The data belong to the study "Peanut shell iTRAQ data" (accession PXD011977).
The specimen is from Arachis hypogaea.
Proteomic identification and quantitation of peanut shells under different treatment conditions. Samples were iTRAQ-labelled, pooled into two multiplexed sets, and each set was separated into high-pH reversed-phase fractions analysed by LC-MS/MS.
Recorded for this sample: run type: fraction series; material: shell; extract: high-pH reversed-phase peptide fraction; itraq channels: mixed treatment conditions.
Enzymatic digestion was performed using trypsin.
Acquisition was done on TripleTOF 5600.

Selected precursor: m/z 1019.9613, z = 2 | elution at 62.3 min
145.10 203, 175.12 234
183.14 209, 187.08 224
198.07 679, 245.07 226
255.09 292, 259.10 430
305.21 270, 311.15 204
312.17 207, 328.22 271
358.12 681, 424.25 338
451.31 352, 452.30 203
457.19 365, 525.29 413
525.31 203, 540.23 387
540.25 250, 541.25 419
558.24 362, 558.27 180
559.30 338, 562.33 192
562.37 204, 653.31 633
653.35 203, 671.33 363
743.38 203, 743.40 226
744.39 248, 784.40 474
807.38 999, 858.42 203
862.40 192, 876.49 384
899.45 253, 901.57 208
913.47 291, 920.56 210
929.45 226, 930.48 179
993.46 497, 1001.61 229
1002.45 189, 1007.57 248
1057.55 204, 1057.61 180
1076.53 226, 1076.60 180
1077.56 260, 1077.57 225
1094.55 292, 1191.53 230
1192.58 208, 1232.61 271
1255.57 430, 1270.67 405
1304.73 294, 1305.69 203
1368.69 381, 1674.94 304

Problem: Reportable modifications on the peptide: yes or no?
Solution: Yes, modified as follows: acetylation on the N-terminus and oxidation on M16.

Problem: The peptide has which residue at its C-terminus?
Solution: That is arginine (R).

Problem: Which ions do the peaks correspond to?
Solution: 175.12 [y1 +R], 807.38 [y7], 993.46 [y8 +W], 1255.57 [y10 +DF], 358.12 [b3 +(+42.01)-ADE], 457.19 [b4 +V], 558.24 [b5 +T], 671.33 [b6 +L], 784.40 [b7 +L], 899.45 [b8 +D], 1232.61 [b10 +FW], 559.30 [y5-CH4SO], 743.38 [y7-CH4SO], 1076.53 [y9-CH4SO], 540.23 [b5-H2O], 653.31 [b6-H2O], 328.22 [TLL internal]

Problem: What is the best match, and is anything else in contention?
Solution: (+42.01)-ADEVTLLDFWPSPFGM(+15.99)R
Estimated probability: 99%

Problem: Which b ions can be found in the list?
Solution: b3, b4, b5, b6, b7, b8 and b10.

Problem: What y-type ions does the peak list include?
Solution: y1, y7, y8 and y10.